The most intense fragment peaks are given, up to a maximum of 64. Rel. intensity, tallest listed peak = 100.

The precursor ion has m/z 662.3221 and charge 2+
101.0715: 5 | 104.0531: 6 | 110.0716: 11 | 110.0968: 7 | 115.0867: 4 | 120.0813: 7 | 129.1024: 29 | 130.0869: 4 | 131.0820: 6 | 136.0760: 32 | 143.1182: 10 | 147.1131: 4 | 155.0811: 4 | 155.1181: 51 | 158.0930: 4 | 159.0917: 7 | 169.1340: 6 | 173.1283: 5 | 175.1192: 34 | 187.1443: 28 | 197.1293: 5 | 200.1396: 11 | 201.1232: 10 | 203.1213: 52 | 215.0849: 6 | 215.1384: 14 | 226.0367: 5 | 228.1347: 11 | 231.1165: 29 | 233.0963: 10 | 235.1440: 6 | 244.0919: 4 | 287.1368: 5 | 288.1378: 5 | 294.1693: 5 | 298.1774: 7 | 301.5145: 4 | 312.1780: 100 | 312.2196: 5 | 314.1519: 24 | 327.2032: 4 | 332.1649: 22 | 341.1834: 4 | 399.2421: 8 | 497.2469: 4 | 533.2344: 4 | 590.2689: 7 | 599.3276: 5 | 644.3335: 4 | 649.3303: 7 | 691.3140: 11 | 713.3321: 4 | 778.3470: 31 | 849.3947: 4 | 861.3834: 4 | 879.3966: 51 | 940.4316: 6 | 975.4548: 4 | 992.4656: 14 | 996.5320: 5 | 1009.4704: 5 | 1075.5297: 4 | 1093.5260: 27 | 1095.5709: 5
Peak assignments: y1 (175.1192), y2 (312.1780), y4 (590.2689), y5 (691.3140), y6 (778.3470), y7 (879.3966), y9 (1093.5260), b2 (231.1165), b3 (332.1649), y1-NH3 (158.0930), y2-H2O (294.1693), y7-H2O (861.3834), y8-NH3 (975.4548), b3-H2O (314.1519), a2 (203.1213), int(TL-CO) (187.1443), int(TL-H2O) (197.1293), int(MT-H2O) (215.0849), int(TL) (215.1384), int(MT) (233.0963), M immonium (104.0531), H immonium (110.0716), Y immonium (136.0760)
Proposed sequence: VMTLTSTYDHR
Assignment confidence: 99%
Alternatives: none
Modifications: none; Theoretical neutral mass: 1322.6289 Da; Precursor error: +0.6 ppm; Intensity explained: 63%; Cleavages seen: 8 of 10; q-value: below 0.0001; Protein: Multifunctional oxoglutarate decarboxylase/oxoglutarate dehydrogenase thiamine pyrophosphate-binding subunit/dihydrolipoyllysine-residue succinyltransferase subunit (OGH68_24680, A0ABY6IBF5); Species: Streptomyces peucetius; Measured neutral mass: 1322.630 Da

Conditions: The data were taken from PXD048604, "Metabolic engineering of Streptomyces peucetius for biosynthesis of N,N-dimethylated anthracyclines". Organism(s): Streptomyces peucetius subsp. caesius. The protease here was trypsin. Spectra from Q Exactive HF, fragmentation method HCD.